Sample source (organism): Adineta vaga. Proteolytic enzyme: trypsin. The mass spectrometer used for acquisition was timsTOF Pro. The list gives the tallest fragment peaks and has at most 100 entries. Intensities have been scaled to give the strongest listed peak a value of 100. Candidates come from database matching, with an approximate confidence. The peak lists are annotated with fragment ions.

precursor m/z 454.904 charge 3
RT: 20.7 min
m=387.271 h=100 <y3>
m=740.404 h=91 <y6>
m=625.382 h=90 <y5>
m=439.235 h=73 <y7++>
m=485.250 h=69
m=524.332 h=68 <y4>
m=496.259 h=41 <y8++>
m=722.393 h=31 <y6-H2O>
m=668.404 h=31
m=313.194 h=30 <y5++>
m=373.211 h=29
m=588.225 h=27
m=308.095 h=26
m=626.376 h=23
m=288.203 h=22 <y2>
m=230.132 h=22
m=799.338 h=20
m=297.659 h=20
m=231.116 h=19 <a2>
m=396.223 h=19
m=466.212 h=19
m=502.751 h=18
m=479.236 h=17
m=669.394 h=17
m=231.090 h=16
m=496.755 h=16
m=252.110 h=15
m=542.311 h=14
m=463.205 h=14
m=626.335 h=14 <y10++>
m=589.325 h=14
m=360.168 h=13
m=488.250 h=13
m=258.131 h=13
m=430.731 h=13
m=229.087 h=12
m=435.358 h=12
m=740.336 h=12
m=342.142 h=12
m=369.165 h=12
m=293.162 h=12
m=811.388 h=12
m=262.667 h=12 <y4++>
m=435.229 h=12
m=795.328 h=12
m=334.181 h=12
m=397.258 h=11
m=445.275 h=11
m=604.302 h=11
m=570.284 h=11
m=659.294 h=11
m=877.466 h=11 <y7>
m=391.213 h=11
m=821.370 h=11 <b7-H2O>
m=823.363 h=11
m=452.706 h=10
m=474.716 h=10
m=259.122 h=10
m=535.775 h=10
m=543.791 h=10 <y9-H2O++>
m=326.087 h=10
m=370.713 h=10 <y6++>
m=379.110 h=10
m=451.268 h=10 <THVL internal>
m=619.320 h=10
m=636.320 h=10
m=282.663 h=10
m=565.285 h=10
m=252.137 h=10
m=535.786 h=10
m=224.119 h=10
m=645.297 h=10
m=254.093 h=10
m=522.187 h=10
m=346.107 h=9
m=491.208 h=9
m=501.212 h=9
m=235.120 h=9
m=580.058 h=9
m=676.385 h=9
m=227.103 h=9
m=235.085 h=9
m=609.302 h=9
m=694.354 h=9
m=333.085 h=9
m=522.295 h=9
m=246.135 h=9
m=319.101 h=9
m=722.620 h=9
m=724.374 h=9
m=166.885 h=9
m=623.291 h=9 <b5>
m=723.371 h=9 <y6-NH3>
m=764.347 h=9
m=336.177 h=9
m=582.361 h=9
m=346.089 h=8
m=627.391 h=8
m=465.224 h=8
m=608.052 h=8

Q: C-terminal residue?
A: Arginine, symbol R.

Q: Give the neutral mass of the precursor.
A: That works out to 1361.690 Da: (m/z − 1.00728) × 3.

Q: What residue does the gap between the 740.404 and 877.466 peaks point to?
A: The gap is 137.062, which matches histidine (H), residue mass 137.059.

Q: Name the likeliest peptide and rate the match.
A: (-17.03)-QFINHDTHVLR - 0.99